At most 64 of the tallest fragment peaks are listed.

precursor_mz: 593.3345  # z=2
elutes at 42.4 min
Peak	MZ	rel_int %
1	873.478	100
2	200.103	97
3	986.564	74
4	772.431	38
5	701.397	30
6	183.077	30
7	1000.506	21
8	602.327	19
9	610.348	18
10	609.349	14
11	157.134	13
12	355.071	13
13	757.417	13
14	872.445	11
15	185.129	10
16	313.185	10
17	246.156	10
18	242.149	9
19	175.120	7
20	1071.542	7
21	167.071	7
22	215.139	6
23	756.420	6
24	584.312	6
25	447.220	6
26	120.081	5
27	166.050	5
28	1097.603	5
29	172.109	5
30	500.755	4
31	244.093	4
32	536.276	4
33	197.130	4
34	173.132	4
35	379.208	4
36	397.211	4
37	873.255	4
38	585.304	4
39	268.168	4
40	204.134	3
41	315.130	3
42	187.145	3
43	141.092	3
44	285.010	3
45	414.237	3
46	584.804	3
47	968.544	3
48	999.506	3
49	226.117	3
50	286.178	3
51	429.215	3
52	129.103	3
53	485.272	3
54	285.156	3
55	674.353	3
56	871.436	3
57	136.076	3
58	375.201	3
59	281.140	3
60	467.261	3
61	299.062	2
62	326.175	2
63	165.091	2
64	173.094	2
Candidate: AQITAVNLEAR
ID confidence: 99%
Modified residues: none
Molecular formula: C50H88N16O17
Calculated mass: 1184.6513 Da
Bonds covered: 8 of 10
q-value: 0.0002
Observed mass: 1184.654 Da
Residues the ladder does not order: A1-Q2, N7-L8
Fragment assignments: 172.109 [a2], 175.120 [y1], 183.077 [b2-17], 187.145 [int. IT-28], 197.130 [int. IT-18], 200.103 [b2], 215.139 [int. IT], 242.149 [int. QI], 246.156 [y2], 268.168 [int. ITA-18], 285.156 [int. AVN], 286.178 [int. ITA], 313.185 [b3], 375.201 [y3], 397.211 [b4-17], 414.237 [b4], 467.261 [b5-18], 485.272 [b5], 584.312 [y5-18], 585.304 [y5-17], 602.327 [y5], 701.397 [y6], 772.431 [y7], 873.478 [y8], 968.544 [y9-18], 986.564 [y9], 1097.603 [y10-17]

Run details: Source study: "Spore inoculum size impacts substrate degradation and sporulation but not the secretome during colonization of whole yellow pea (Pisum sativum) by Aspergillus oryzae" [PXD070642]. The study covers Lathyrus oleraceus and Aspergillus oryzae RIB40. The study asks how spore inoculum size affects solid-state fermentation of whole yellow pea by Aspergillus oryzae, grown for 7 days. Aqueous extracts of colonized peas from different inoculum sizes were compared by secretome proteomics, alongside enzyme assays, colonization, biomass loss and sporulation. Experimental condition: material: aqueous extract of colonized pea; time: 7 days; medium: whole yellow pea (solid-state fermentation). Cleavage enzyme: trypsin. Acquisition instrument: Orbitrap Exploris 480.